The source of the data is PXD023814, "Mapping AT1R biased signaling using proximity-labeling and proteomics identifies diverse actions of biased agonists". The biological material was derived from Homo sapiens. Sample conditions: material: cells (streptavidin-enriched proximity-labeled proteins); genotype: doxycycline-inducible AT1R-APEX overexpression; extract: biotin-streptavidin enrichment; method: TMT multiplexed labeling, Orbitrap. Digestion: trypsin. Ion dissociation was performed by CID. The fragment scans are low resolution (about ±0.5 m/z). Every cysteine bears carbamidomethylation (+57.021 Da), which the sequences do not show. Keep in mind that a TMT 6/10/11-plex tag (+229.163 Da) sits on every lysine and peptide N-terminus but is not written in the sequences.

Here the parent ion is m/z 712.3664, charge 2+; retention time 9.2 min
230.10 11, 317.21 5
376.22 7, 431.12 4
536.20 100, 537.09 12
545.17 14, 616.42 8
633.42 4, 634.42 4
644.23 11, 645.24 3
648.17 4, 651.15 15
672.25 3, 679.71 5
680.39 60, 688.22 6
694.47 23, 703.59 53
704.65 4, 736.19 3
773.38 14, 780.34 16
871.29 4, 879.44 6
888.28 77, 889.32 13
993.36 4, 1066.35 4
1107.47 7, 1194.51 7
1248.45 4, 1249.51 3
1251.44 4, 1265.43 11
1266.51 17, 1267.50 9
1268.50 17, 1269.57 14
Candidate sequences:
* SNNVEDCK | 0.99
PTMs: only the fixed ones; Chemical formula: C52[13C]8H100N14[15N]2O21S; Theoretical neutral mass: 1422.7179 Da; Error: +0.3 ppm; Explained intensity: 64%; Bonds covered: 7 of 7; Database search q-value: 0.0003; Organism: Homo sapiens; Observed mass: 1422.718 Da; Residues the ladder does not order: none
Peak annotations:
mz,ion
536.20,y2
888.28,b6
703.59,precursor-H2O++
780.34,y4
651.15,y3
773.38,b5
545.17,b3
889.32,b6 isotope
537.09,y2 isotope
644.23,b4
616.42,a4
1107.47,y7
376.22,y1
879.44,y5
317.21,b1
871.29,b6-NH3
993.36,y6
634.42,y3-NH3
633.42,y3-H2O
431.12,b2
645.24,b4 isotope